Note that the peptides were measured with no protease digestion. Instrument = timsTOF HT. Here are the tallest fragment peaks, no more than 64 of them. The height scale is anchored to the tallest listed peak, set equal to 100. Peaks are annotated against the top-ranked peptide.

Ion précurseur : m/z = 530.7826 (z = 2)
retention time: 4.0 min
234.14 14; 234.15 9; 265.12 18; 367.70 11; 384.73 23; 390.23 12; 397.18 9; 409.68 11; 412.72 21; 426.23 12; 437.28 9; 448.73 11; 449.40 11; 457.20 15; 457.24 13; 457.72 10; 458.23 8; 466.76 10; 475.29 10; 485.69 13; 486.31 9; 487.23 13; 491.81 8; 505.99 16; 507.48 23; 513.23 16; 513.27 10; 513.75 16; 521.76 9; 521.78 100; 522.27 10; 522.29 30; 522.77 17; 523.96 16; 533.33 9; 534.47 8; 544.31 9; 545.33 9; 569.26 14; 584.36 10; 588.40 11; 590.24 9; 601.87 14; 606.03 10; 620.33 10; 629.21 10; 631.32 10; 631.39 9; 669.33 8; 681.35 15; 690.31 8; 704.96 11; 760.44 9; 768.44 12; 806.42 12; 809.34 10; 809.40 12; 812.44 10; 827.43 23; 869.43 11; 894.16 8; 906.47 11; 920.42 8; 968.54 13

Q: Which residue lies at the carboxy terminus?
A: Lysine, i.e. K.

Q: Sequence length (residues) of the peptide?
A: Length: 8 residues.

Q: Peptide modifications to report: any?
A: No modification to report.

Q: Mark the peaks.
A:
234.14 y(2)
384.73 y(6)^2+
457.72 b(7)^2+
475.29 y(4)
521.78 parent-H2O^2+
522.27 parent-NH3^2+
631.39 y(5)
681.35 b(5)-H2O

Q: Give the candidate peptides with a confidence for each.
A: EYHRLQSK
Chance of being right: 99%

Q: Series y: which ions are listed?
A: y2, y4, y5 and y6.

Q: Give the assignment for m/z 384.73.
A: The ion y(6)^2+ accounts for m/z 384.73: the last 6 residues (HRLQSK), charge 2+.

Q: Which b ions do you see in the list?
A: b7.

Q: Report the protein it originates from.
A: Argininosuccinate synthase (Ass1, P16460), residues 401 to 408.